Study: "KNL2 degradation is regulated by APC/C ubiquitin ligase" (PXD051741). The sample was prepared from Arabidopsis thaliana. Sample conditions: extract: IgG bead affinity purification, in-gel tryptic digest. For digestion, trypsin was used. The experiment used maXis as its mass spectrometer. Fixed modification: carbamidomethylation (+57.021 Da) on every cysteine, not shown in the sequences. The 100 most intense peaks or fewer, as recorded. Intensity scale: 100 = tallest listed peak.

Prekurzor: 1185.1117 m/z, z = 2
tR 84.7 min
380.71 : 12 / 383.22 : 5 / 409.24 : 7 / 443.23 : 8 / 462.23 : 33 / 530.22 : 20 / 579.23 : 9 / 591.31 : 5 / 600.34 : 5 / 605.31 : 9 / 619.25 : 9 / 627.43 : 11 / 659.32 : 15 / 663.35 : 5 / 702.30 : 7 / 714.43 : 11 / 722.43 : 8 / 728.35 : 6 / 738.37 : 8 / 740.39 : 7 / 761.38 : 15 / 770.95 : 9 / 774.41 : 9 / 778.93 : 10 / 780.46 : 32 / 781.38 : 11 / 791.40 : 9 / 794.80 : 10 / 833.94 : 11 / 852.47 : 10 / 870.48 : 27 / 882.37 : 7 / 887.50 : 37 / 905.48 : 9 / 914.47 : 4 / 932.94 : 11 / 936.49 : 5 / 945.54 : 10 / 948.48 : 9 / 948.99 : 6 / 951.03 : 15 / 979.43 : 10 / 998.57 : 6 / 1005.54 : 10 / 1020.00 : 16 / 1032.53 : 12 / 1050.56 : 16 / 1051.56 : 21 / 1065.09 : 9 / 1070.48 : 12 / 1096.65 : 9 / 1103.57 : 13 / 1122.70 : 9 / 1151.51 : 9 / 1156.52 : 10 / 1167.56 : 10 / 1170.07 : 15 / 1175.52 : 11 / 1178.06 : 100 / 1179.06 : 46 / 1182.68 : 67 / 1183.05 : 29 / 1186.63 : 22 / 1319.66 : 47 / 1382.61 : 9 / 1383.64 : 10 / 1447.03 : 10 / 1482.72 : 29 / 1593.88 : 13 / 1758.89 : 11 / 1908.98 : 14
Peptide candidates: {"FSNALGALIYPIYGQGELPQAF": "60%"}
Precursor neutral mass: 2368.209 Da
Ion assignments:
y4 462.23
y7 761.38
b8 774.41
b9-NH3 870.48
b9 887.50
b10 1050.56
b10 isotope 1051.56
y12 1319.66
y13 1482.72